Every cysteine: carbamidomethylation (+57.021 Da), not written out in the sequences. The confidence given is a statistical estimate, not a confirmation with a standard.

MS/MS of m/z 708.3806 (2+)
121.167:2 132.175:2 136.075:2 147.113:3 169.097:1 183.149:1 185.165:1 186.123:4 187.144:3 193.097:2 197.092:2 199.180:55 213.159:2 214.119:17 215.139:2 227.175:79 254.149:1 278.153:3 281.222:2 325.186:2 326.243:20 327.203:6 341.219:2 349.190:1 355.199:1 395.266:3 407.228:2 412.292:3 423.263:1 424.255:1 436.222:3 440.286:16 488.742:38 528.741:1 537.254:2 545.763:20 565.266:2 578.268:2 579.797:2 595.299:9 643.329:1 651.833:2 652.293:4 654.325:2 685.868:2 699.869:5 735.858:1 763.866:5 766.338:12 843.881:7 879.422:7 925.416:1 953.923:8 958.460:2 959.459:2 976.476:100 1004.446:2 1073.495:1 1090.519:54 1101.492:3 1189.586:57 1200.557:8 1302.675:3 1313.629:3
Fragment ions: {"y1": 147.113, "y2": 278.153, "y3": 349.190, "y4": 436.222, "y5": 565.266, "y6": 652.293, "y7": 766.338, "y8": 879.422, "y9": 976.476, "y9(2+)": 488.742, "y10": 1090.519, "y10(2+)": 545.763, "y11": 1189.586, "y11(2+)": 595.299, "y12": 1302.675, "y12(2+)": 651.833, "b2": 227.175, "b3": 326.243, "b4": 440.286, "y9-18": 958.460, "y10-17": 1073.495, "y10-17(2+)": 537.254, "y12-17(2+)": 643.329, "b4-17": 423.263, "a2": 199.180, "a4": 412.292, "precursor-17(2+)": 699.869, "int(IV-28)": 185.165, "int(VN-28)": 186.123, "int(IV)": 213.159, "int(VN)": 214.119, "int(NPI)": 325.186, "int(IVN)": 327.203, "int(IVNP)": 424.255}
Ranked matches:
  IIVNPINSESAMK (confidence 99%)
Modified residues: none; Chemical formula: C61H106N16O20S; Theoretical neutral mass: 1414.7490 Da; Intensity explained: 87%; Cleavages seen: 12 of 12; Order not fixed by the main ion series: none

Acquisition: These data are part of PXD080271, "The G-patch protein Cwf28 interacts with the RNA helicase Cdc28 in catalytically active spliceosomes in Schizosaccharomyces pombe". Organism: Schizosaccharomyces pombe. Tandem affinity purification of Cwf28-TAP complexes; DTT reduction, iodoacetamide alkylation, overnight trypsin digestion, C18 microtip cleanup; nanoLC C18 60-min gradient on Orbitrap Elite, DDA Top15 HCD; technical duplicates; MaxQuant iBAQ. Conditions of this sample: strain: h- cwf28-TAP::KanMX4; genotype: Cwf28 C-terminally TAP-tagged; material: tandem affinity purification eluate from cells; treatment: bait: Cwf28-TAP; medium: YE + 5S, 32 °C; extract: tandem affinity purification, tryptic digest. Enzyme: trypsin. Instrument = LTQ Orbitrap Elite; fragmentation = HCD.